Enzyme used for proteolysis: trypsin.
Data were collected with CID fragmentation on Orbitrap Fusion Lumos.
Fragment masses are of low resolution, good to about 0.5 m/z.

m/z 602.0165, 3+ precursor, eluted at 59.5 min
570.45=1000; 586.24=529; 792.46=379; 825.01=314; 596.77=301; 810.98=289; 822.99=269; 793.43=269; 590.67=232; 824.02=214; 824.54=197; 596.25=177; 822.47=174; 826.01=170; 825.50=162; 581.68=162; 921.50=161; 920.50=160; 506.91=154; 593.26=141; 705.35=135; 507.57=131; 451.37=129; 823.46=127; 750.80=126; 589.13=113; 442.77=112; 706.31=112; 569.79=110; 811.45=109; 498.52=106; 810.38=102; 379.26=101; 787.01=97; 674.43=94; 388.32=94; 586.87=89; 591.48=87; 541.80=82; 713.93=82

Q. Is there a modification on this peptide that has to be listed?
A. Yes, this peptide has a TMTpro tag on K3.

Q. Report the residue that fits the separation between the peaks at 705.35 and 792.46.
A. They sit 87.11 apart, and that matches serine (S) (residue mass 87.03).

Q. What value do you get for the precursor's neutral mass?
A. Take the m/z, subtract 1.00728, multiply what remains by 3, and you get 1803.028 Da.

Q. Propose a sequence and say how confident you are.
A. PSK[TMTpro]GPLQSVQVFGR, 0.99

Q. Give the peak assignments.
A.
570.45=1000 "unknown"; 586.24=529 "unknown"; 792.46=379 "y7"; 825.01=314 "unknown"; 596.77=301 "unknown"; 810.98=289 "unknown"; 822.99=269 "unknown"; 793.43=269 "unknown"; 590.67=232 "unknown"; 824.02=214 "unknown"; 824.54=197 "unknown"; 596.25=177 "parent-H2O+++"; 822.47=174 "unknown"; 826.01=170 "unknown"; 825.50=162 "unknown"; 581.68=162 "unknown"; 921.50=161 "unknown"; 920.50=160 "y8"; 506.91=154 "b7++"; 593.26=141 "unknown"; 705.35=135 "y6"; 507.57=131 "unknown"; 451.37=129 "unknown"; 823.46=127 "unknown"; 750.80=126 "unknown"; 589.13=113 "unknown"; 442.77=112 "b6++"; 706.31=112 "unknown"; 569.79=110 "unknown"; 811.45=109 "unknown"; 498.52=106 "unknown"; 810.38=102 "y12++"; 379.26=101 "y3"; 787.01=97 "b12++"; 674.43=94 "b4"; 388.32=94 "unknown"; 586.87=89 "unknown"; 591.48=87 "unknown"; 541.80=82 "unknown"; 713.93=82 "unknown"